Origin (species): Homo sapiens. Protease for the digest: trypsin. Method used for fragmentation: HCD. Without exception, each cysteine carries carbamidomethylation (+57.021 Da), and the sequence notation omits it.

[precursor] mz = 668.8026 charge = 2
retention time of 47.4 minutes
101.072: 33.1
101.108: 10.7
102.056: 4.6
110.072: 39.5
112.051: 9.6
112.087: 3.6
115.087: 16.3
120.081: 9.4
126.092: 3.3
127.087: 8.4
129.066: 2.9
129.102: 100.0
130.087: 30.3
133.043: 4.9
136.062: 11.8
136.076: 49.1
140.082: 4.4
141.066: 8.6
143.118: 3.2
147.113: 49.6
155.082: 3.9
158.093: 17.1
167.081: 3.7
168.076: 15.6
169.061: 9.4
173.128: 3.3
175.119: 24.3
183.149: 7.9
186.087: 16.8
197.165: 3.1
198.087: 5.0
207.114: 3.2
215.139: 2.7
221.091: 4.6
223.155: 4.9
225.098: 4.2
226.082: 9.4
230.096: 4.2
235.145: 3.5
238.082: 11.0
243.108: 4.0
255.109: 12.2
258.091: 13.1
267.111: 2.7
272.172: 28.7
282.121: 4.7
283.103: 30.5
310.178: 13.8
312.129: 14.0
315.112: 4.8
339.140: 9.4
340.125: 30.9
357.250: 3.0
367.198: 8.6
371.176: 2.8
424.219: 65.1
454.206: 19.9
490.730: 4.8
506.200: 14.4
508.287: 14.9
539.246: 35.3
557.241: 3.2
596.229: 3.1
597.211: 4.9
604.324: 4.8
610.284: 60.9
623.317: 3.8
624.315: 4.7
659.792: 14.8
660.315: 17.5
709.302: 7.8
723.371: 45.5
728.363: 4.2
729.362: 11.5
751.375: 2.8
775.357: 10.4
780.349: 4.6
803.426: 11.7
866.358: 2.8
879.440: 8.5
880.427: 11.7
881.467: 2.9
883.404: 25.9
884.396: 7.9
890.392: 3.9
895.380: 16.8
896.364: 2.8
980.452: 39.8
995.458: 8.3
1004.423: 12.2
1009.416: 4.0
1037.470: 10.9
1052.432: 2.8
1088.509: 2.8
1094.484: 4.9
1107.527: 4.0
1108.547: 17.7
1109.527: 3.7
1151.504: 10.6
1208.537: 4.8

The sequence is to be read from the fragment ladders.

A neutral mass of 1335.591 Da follows from the precursor at m/z 668.8026 with charge 2+.

Reading the y ions from the C-terminus, with water plus a proton (19.018) as the start:
y1 147.113: +128.095 = K
y2 310.178: +163.065 = Y
y3 367.198: +57.020 = G
y4 424.219: +57.021 = G
y5 539.246: +115.027 = D
y6 610.284: +71.038 = A
y7 723.371: +113.087 = L/I
y8 883.404: +160.033 = C(+57.02)
y9 980.452: +97.048 = P
y10 1037.470: +57.018 = G
y11 1094.484: +57.014 = G
y12 1151.504: +57.020 = G
y13 1208.537: +57.033 = G
Last y -> MH+ (whole peptide): 128.06 = Q

Series: b; read from: N-terminus; start: a proton (1.007):
b2 186.087: +185.080 = a mass that would fit A + N, or G + Q
b3 243.108: +57.021 = G
b(n) 454.206: +211.098 = a mass that would fit N + P

Matched to QGGGGPCLADGGYK, 1335.588 Da calc. Note that the steps do not separate L from I.

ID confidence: near certain, 99%
Fragment ions: 147.113 is y1; 310.178 is y2; 367.198 is y3; 424.219 is y4; 539.246 is y5; 610.284 is y6; 723.371 is y7; 883.404 is y8; 980.452 is y9; 490.730 is y9 2+; 1037.470 is y10; 1094.484 is y11; 1151.504 is y12; 1208.537 is y13; 186.087 is b2; 243.108 is b3; 454.206 is b6; 129.102 is y1-H2O; 130.087 is y1-NH3; 168.076 is b2-H2O; 169.061 is b2-NH3; 225.098 is b3-H2O; 226.082 is b3-NH3; 282.121 is b4-H2O; 283.103 is b4-NH3; 339.140 is b5-H2O; 340.125 is b5-NH3; 596.229 is b7-H2O; 597.211 is b7-NH3; 709.302 is b8-H2O; 780.349 is b9-H2O; 895.380 is b10-H2O; 896.364 is b10-NH3; 1009.416 is b12-H2O; 101.072 is a1; 158.093 is a2; 659.792 is parent-H2O 2+; 127.087 is int. GP-CO; 155.082 is int. GP; 221.091 is int. GY; 230.096 is int. PC-CO; 258.091 is int. PC; 315.112 is int. GPC; 371.176 is int. PCL; 557.241 is int. PCLAD; 101.108 is imm. K; 133.043 is imm. C(cam); 136.076 is imm. Y